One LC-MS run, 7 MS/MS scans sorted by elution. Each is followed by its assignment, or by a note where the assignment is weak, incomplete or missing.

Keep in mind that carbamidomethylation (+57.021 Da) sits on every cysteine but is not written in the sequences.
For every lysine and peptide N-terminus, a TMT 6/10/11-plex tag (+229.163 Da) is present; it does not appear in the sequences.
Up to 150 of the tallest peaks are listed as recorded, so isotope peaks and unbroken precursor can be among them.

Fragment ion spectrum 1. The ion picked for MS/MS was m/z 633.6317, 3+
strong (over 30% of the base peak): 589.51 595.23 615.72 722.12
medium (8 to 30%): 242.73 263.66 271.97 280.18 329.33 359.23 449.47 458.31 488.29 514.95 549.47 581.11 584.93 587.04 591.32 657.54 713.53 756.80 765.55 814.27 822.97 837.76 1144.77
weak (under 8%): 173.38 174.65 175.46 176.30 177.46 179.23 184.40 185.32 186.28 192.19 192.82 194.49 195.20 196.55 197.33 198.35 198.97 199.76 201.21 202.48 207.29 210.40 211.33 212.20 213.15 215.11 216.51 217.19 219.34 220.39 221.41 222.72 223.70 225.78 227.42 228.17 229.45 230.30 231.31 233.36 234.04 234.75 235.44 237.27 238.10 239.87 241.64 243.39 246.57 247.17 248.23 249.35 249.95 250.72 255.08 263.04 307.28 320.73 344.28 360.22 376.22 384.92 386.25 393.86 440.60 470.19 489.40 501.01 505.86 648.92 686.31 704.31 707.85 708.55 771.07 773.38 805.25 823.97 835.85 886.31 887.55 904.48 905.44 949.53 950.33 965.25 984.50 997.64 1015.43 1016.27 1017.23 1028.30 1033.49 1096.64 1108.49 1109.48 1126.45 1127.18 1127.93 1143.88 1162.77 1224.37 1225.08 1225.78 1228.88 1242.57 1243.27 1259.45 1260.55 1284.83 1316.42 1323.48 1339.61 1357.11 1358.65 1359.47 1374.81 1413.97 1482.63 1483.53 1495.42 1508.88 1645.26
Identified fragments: 255.08 = y2-NH3, 271.97 = b2^2 or y2, 329.33 = b3^2, 359.23 = y3, 360.22 = y3 13C, 386.25 = b1, 393.86 = b4^2, 449.47 = b5-H2O^2, 458.31 = b5^2, 470.19 = y4-H2O, 488.29 = y4, 489.40 = y4 13C, 505.86 = b6-H2O^2, 514.95 = b6^2, 549.47 = b7-H3PO4^2, 589.51 = b7-H2O^2, 657.54 = b3 or b9-H3PO4^2, 686.31 = y6-H2O, 704.31 = y6, 708.55 = y12-H3PO4^2, 722.12 = b10-H3PO4^2, 765.55 = b11-H3PO4^2, 771.07 = b10^2, 773.38 = y7-H3PO4, 814.27 = b12-H3PO4^2 or b11^2, 886.31 = y8-H3PO4, 1015.43 = y9-H3PO4, 1016.27 = y9-H3PO4 13C, 1242.57 = y10, 1259.45 = y11-H3PO4, 1260.55 = y11-H3PO4 13C
Call: RRDEELS[Phospho]SEESPR
Match confidence: good
Species: Homo sapiens

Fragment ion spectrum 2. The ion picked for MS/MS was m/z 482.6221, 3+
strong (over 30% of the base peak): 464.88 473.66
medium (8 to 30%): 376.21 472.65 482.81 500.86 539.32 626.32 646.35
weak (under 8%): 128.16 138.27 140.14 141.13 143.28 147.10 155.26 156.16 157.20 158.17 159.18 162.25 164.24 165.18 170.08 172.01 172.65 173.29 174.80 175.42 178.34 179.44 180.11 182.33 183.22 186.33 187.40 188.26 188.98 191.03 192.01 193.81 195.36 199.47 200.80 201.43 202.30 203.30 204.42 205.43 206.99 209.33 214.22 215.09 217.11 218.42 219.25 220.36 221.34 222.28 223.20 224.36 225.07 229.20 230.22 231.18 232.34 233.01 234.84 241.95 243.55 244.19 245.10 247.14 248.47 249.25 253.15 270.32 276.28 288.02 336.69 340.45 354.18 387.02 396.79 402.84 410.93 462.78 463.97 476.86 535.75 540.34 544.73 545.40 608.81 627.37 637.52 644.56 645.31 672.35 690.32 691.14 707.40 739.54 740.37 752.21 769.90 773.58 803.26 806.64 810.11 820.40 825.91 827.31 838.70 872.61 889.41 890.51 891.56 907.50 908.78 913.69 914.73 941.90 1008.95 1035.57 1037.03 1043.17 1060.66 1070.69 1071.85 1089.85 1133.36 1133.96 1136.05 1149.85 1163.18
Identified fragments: 354.18 = b4^2, 376.21 = y1, 410.93 = b5^2, 476.86 = precursor-H2O^3, 535.75 = b7^2, 539.32 = y2, 540.34 = y2 13C, 626.32 = y3, 627.37 = y3 13C, 690.32 = b4-NH3, 691.14 = b4-NH3 13C
Call: RFSSLSYK
Match confidence: firm
Species: Homo sapiens

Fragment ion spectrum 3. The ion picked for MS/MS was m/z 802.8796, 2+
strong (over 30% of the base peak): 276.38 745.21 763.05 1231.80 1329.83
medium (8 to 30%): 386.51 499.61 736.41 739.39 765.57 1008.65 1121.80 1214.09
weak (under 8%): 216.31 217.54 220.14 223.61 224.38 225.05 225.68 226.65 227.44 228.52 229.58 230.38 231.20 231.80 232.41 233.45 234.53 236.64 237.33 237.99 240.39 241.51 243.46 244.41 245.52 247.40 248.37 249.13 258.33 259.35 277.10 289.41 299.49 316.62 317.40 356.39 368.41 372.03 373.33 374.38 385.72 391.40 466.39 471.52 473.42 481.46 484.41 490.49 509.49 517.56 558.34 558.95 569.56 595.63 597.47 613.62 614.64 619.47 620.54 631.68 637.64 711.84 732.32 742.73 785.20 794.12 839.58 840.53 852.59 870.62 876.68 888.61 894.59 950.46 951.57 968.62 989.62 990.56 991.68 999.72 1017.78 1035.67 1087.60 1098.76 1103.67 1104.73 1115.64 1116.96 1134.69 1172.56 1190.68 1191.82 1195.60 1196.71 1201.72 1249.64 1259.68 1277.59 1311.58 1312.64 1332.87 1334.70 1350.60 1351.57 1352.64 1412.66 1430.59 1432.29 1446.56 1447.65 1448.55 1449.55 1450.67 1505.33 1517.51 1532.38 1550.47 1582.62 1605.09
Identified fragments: 276.38 = y2, 317.40 = b1, 386.51 = b2-H3PO4, 391.40 = y3, 484.41 = b2, 499.61 = b3-H3PO4, 613.62 = b4-H3PO4, 614.64 = b4-H3PO4 13C, 637.64 = y5, 742.73 = b5-H3PO4, 765.57 = y6, 794.12 = precursor-H2O^2, 840.53 = b5, 870.62 = b6-H3PO4, 894.59 = y7, 968.62 = b6, 1008.65 = y8, 1017.78 = b7-H3PO4, 1115.64 = b7, 1121.80 = y9, 1190.68 = y10-H3PO4, 1191.82 = y10-H3PO4 13C, 1231.80 = b9-H3PO4, 1312.64 = b9-NH3, 1329.83 = b9, 1332.87 = b10-H3PO4
Call: SS[Phospho]INEQFVDTR
Match confidence: good
Other contenders: S[Phospho]SINEQFVDTR [speculative]
Species: Homo sapiens

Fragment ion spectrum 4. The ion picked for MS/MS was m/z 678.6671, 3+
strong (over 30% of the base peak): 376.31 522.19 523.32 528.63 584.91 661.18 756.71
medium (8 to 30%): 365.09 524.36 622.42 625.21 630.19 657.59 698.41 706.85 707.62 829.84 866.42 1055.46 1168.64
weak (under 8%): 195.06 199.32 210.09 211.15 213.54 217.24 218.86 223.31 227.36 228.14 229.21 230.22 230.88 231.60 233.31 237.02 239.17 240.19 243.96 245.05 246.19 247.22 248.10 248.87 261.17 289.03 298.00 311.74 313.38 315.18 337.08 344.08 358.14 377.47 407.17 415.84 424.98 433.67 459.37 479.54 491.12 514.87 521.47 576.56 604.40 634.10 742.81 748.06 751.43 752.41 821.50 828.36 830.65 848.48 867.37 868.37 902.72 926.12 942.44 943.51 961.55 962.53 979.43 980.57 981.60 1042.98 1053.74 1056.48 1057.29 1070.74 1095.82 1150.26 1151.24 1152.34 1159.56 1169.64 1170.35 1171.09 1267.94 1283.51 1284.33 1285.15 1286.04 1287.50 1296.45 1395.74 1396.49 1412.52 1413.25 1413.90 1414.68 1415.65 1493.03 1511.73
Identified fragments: 311.74 = y3^2, 376.31 = y1, 377.47 = y1 13C, 433.67 = y5^2, 479.54 = b7-H3PO4^2, 523.32 = y2, 524.36 = y2 13C, 528.63 = b7^2, 584.91 = b8^2, 622.42 = y3, 657.59 = b10-H3PO4^2, 706.85 = b10^2, 751.43 = y4, 756.71 = b11^2, 828.36 = b5, 829.84 = b12^2, 848.48 = y5-H2O, 866.42 = y5, 867.37 = y5 13C, 942.44 = b6, 943.51 = b6 13C, 979.43 = y6, 1055.46 = b7, 1056.48 = b7 13C, 1168.64 = b8, 1169.64 = b8 13C, 1283.51 = b9, 1284.33 = b9 13C, 1412.52 = b10
Call: SSS[Phospho]QENLLDEVM[Oxidation]K
Match confidence: tentative
Other contenders: SS[Phospho]SQENLLDEVM[Oxidation]K [speculative]; S[Phospho]SSQENLLDEVM[Oxidation]K [speculative]
Species: Homo sapiens

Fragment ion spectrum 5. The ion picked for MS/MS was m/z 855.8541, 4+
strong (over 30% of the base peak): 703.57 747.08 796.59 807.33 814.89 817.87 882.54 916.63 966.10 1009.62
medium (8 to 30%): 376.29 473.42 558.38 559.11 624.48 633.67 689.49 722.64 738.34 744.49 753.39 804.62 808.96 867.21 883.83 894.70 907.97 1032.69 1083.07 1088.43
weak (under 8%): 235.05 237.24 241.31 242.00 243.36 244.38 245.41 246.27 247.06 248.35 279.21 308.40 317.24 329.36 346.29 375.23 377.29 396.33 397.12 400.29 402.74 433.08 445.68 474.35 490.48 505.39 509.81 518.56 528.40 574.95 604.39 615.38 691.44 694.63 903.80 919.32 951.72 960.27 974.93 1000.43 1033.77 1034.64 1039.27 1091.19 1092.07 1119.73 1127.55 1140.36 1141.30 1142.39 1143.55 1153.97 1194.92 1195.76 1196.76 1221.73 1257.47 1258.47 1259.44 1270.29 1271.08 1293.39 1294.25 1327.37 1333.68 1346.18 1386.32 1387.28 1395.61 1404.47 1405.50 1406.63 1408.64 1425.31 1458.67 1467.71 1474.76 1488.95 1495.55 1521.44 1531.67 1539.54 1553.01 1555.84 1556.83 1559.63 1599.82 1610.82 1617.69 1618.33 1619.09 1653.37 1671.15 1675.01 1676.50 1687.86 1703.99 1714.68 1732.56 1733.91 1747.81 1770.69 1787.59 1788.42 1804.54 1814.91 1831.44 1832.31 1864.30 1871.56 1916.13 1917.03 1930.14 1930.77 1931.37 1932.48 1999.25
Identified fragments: 317.24 = a1, 376.29 = y1, 377.29 = y1 13C, 473.42 = y2, 474.35 = y2 13C, 558.38 = y7^2, 574.95 = y8-H3PO4^2, 604.39 = b4, 689.49 = y15-H3PO4^3, 814.89 = y17^3, 817.87 = y11^2, 882.54 = b6, 894.70 = b13^2, 916.63 = y13-H2O^2, 960.27 = y14-H3PO4^2, 1039.27 = b16-H3PO4^2, 1091.19 = y16-H3PO4^2, 1140.36 = y16^2, 1142.39 = b8, 1143.55 = b8 13C, 1404.47 = b10, 1405.50 = b10 13C
Call: DGDSYDPYDFS[Phospho]DTEEEMPQVHT[Phospho]PK
Match confidence: tentative
Other contenders: DGDSYDPYDFSDT[Phospho]EEEMPQVHT[Phospho]PK [tentative]
Species: Homo sapiens

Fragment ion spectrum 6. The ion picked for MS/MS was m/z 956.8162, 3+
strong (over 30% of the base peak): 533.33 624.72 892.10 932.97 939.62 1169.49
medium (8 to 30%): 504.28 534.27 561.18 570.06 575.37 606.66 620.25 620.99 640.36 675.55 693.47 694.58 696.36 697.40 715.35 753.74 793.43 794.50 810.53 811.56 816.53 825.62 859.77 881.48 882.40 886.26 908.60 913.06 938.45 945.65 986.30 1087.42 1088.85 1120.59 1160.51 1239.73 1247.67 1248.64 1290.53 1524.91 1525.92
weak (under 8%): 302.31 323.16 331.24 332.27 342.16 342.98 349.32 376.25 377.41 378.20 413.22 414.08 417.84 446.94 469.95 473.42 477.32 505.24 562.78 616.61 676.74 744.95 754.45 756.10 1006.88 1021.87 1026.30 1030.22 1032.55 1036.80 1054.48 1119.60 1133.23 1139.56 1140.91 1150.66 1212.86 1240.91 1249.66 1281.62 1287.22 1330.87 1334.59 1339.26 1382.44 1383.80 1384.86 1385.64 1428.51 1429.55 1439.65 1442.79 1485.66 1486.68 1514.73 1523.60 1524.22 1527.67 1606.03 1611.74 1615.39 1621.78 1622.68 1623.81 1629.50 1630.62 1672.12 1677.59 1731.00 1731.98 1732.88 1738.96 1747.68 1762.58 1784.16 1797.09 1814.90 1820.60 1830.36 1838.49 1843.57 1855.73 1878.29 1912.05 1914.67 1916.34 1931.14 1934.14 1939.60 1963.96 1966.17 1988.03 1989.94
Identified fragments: 349.32 = y3, 533.33 = y5, 534.27 = y5 13C, 570.06 = b10^2, 624.72 = y12^2, 696.36 = y6, 697.40 = y6 13C, 754.45 = b6, 793.43 = y7-NH3, 810.53 = y7, 825.62 = b7, 859.77 = b17-H3PO4^2, 881.48 = y8, 882.40 = y8 13C, 908.60 = b17^2, 945.65 = b19-H3PO4^2, 1030.22 = b20^2, 1087.42 = b21^2, 1119.60 = b22-H3PO4^2, 1150.66 = y11, 1239.73 = b11, 1240.91 = b11 13C, 1247.67 = y12, 1248.64 = y12 13C, 1383.80 = b13, 1384.86 = b13 13C, 1485.66 = y14
Call: TPAALAALSLTGSGT[Phospho]PPTAANYPSSSR
Match confidence: good
Other contenders: TPAALAALSLTGS[Phospho]GTPPTAANYPSSSR [speculative]
Species: Homo sapiens

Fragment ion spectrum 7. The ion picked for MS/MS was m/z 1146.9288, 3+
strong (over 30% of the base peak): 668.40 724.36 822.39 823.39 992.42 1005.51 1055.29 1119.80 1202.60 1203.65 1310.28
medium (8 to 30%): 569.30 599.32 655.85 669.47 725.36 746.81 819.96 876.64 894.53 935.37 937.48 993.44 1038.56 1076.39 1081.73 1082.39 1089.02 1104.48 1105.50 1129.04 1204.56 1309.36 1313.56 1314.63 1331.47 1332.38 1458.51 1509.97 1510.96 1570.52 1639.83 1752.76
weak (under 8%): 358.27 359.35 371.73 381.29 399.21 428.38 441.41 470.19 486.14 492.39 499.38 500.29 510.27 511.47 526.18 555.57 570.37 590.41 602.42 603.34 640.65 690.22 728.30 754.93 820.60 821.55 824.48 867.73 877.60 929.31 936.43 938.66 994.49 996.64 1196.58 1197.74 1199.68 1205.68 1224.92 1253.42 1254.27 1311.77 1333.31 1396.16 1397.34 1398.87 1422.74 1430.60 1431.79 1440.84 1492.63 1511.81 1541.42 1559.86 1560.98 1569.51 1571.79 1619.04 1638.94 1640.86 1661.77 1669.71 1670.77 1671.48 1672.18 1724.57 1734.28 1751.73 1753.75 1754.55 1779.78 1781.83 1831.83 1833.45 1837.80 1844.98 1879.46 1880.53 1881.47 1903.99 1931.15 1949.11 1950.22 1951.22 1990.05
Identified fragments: 359.35 = y3, 428.38 = y4-H3PO4, 441.41 = b3, 499.38 = y5-H3PO4, 526.18 = y4, 569.30 = b4, 570.37 = b4 13C, 668.40 = b5, 669.47 = b5 13C, 724.36 = y7-H3PO4, 819.96 = b15^2, 822.39 = y7, 823.39 = y7 13C, 876.64 = b16^2, 894.53 = y9-H3PO4, 935.37 = y8, 936.43 = y8 13C, 937.48 = b8, 938.66 = b8 13C, 992.42 = y9, 993.44 = y9 13C, 1005.51 = b18^2, 1038.56 = b9, 1104.48 = y11-H3PO4, 1105.50 = y10, 1196.58 = b11, 1197.74 = b11 13C, 1202.60 = y11, 1203.65 = y11 13C, 1309.36 = b24^2, 1313.56 = y12-H2O, 1509.97 = b14, 1510.96 = b14 13C, 1559.86 = y14, 1560.98 = y14 13C, 1638.94 = b15
Call: GPGQVPTATSALSLELQEVEPLGLPQAS[Phospho]PSR
Match confidence: good
Species: Homo sapiens

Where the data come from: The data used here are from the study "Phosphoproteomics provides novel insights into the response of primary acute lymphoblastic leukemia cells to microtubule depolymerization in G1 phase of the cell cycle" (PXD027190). Sample species: Homo sapiens. The study asks which protein expression and phosphorylation changes follow microtubule depolymerization by vincristine in G1-phase primary acute lymphoblastic leukemia cells. Elutriated G1 cells were treated with vehicle or vincristine for 12 h, with or without palbociclib pretreatment to block death induction, in biological triplicate and measured by TMT-multiplexed phosphoproteomics and total proteomics. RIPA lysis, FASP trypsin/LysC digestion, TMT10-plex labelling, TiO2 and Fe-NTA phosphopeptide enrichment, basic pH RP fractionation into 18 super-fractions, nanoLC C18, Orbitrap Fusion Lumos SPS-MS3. Sample details: strain: ALL-5 primary acute lymphoblastic leukemia cells; material: cells (G1 phase, elutriated); health: acute lymphoblastic leukemia; medium: Iscove's Modified Dulbecco's Medium with supplements; extract: phosphopeptide enriched (TiO2 and Fe-NTA). Proteins were proteolysed with trypsin. The peptides were measured on Orbitrap Fusion Lumos. Fragments were measured at unit resolution, so match them within 0.5 m/z.